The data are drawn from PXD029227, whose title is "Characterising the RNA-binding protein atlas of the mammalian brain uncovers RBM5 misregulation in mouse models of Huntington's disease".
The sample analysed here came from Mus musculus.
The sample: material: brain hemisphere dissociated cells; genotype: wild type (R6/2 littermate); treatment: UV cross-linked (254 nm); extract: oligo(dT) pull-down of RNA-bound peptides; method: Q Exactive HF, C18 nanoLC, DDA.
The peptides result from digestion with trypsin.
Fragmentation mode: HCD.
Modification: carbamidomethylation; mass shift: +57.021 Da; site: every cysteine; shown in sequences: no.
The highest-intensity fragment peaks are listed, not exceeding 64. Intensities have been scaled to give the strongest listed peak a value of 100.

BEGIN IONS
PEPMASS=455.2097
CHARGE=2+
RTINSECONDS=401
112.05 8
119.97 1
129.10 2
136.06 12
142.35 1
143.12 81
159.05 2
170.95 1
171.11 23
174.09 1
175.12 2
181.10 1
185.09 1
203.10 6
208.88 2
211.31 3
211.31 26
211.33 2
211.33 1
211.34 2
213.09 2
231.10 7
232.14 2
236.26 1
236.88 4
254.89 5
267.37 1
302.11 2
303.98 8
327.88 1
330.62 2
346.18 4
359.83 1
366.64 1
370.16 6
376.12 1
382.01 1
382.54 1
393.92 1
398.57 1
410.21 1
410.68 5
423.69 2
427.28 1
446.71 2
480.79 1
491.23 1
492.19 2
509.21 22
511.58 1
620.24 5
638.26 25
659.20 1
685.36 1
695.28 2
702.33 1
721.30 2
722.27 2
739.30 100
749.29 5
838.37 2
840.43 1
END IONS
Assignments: 143.12 a2, 171.11 b2, 175.12 y1, 203.10 int TE-28, 213.09 int TE-18, 231.10 int TE, 232.14 y2, 346.18 y3, 370.16 y6^2, 410.68 y7-18^2, 492.19 y4-17, 509.21 y4, 620.24 y5-18, 638.26 y5, 721.30 y6-18, 722.27 y6-17, 739.30 y6, 838.37 y7
ID: AVTEM[+31.9898]NGR
Reliability: highly likely, 90%
Modified residues: dioxidation on M5
Elemental formula: C34H60N12O15S
Monoisotopic mass: 908.4022 Da
Precursor error: +2.9 ppm
Share of listed intensity explained: 72%
Backbone bonds with an ion: 7 of 7
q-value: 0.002
Observed mass: 908.405 Da
Stretches of unproven order: none